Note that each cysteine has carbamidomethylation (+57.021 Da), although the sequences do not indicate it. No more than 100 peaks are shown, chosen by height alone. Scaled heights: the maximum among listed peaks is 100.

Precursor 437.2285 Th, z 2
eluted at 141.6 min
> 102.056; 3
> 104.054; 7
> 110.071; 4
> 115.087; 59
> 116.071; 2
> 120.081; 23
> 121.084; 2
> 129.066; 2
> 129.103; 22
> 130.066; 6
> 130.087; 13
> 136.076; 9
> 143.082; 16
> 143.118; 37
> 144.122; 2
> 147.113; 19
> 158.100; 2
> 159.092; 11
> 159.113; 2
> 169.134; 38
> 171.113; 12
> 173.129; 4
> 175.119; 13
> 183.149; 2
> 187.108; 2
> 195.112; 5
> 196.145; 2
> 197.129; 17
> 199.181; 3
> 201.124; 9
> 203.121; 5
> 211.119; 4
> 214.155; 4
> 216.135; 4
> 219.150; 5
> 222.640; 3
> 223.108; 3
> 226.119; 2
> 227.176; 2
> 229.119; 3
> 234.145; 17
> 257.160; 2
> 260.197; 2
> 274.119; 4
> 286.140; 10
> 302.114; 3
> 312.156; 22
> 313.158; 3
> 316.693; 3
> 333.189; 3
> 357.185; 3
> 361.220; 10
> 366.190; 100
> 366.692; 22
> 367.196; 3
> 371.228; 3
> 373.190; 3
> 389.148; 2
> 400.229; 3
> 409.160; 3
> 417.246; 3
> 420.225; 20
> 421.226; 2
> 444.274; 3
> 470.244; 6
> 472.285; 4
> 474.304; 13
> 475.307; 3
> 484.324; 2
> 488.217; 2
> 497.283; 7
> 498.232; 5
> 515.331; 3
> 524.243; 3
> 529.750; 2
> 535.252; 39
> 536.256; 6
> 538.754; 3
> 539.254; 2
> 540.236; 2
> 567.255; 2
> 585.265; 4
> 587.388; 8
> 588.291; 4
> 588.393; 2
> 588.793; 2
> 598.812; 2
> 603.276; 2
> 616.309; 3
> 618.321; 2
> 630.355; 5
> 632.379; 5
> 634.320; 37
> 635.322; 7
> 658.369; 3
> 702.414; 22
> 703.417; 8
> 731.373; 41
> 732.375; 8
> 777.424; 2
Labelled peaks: 147.113: y1 +K, 234.145: y2 +S, 420.225: y3 +W, 535.252: y4 +D, 634.320: y5 +V, 731.373: y6 +P, 366.190: y6++, 143.082: b1 +[+43.0058]-V, 129.103: y1-H2O, 130.087: y1-NH3, 216.135: y2-H2O, 616.309: y5-H2O, 357.185: y6-H2O++, 115.087: a1, 169.134: PV-CO internal, 197.129: PV internal, 274.119: WS internal, 302.114: DW internal, 312.156: PVD internal, 389.148: DWS internal, 488.217: VDWS internal, 498.232: PVDW internal, 585.265: PVDWS internal, 159.092: imm(W), 313.158: PVD internal isotope, 366.692: y6++ isotope, 367.196: y6++ 2nd isotope, 421.226: y3 isotope, 536.256: y4 isotope, 635.322: y5 isotope, 732.375: y6 isotope
Top candidate: [+43.0058]-VPVDWSK (high)
Molecular formula: C40H60N10O12
Monoisotopic mass: 872.4392 Da
Precursor mass error: +3.7 ppm
From protein: Plastin-3 (PLS3, P13797)
Location: 438-444
Residues the ladder does not order: none

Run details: The sample was prepared from Homo sapiens. The sample: material: cell line; strain: IGROV1CP. Proteins were digested with trypsin. Fragmented using HCD.